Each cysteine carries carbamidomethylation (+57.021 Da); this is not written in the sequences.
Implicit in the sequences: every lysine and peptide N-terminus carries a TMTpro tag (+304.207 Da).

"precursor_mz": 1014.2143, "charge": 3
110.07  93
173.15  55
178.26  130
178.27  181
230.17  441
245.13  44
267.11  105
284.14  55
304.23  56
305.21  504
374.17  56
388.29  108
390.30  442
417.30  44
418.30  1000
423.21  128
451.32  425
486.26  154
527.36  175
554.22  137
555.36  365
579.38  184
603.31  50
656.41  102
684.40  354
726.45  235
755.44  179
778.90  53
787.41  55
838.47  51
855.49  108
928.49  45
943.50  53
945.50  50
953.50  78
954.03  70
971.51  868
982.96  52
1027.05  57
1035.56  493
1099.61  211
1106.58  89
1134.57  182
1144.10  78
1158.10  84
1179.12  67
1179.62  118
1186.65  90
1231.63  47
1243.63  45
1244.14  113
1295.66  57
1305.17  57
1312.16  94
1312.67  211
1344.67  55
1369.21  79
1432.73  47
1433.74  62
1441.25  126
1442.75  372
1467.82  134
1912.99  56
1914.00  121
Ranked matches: {"LHEATDYPWRPALSPFEFQK": "99%"}
PTMs: only the fixed ones | Molecular formula: C131[13C]14H212N30[15N]4O37 | Calculated monoisotopic mass: 3039.6104 Da | Error: +3.5 ppm | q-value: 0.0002 | Neutral mass: 3039.621 Da
Ion assignments: 451.32 -> y1, 579.38 -> y2, 726.45 -> y3, 855.49 -> y4, 1099.61 -> y6, 1186.65 -> y7, 1467.82 -> y10, 954.03 -> y13^2+, 1035.56 -> y14^2+, 1179.12 -> y17^2+, 1243.63 -> y18^2+, 1312.16 -> y19^2+, 418.30 -> b1, 555.36 -> b2, 684.40 -> b3, 755.44 -> b4, 971.51 -> b6, 486.26 -> b6^2+, 1134.57 -> b7, 1231.63 -> b8, 787.41 -> b10^2+, 1158.10 -> b17^2+, 1295.66 -> b19^2+, 1027.05 -> y14-NH3^2+, 838.47 -> b5-H2O, 953.50 -> b6-H2O, 778.90 -> b10-NH3^2+, 390.30 -> a1, 527.36 -> a2, 656.41 -> a3, 1106.58 -> a7, 245.13 -> PF internal, 267.11 -> HE internal, 284.14 -> PW internal, 374.17 -> PFE internal, 603.31 -> YPWR internal, 110.07 -> imm. H, 305.21 -> tag ion, 1179.62 -> y17^2+ 13C, 1244.14 -> y18^2+ 13C, 1312.67 -> y19^2+ 13C

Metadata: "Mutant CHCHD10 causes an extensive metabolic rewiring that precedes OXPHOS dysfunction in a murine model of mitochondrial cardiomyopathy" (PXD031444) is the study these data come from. Source species: Mus musculus. Sample details: material: heart. Digestion: trypsin. Instrument = Orbitrap Fusion Lumos; fragmentation = HCD.